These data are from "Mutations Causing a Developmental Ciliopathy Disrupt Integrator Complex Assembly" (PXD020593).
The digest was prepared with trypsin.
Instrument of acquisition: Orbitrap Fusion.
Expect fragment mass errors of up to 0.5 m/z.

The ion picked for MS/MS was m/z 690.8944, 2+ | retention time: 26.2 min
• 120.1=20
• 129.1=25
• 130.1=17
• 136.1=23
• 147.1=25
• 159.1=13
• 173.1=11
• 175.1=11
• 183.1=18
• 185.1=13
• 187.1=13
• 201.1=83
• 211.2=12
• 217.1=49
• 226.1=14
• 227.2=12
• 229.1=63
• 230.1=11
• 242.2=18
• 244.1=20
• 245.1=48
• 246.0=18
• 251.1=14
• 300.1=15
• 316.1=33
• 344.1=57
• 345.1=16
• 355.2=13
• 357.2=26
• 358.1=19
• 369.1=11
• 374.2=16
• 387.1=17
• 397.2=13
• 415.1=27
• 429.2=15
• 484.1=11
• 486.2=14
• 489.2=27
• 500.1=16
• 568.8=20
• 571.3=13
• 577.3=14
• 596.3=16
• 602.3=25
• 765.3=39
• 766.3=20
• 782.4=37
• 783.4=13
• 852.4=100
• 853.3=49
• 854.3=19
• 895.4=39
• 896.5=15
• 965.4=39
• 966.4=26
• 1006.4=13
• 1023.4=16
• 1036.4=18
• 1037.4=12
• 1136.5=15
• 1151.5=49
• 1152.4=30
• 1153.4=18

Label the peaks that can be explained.
y1-H2O: 129.1
y1: 147.1
W immonium: 159.1
a2: 217.1
y2-H2O: 242.2
b2: 245.1
y3: 397.2
b4: 486.2
y9++: 568.8
y5: 596.3
y6: 782.4
y6 isotope: 783.4
y7: 895.4
y7 isotope: 896.5
y8: 1023.4
y9: 1136.5

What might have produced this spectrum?
MLLQLWAQHLK [confident, 99%]